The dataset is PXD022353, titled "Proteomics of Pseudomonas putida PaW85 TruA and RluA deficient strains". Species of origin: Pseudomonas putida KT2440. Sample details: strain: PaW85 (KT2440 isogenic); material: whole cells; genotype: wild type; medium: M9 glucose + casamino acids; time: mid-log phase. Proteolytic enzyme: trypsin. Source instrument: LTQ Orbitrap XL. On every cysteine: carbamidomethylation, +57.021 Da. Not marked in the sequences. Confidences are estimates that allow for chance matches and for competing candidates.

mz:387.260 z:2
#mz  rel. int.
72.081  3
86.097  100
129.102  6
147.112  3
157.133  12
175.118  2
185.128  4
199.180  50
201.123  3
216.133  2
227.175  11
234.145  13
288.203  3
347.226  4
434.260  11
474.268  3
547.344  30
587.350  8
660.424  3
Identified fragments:
86.097: imm L/I
129.102: y1-H2O
147.112: y1
199.180: a2
201.123: int IS
216.133: y2-H2O
227.175: b2
234.145: y2
347.226: y3
434.260: y4
547.344: y5
660.424: y6
Leading candidate: LIISISK (0.98)
Modifications: none; Elemental formula: C36H68N8O10; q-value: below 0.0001; Measured neutral mass: 772.505 Da; Residues whose order the peaks leave open: none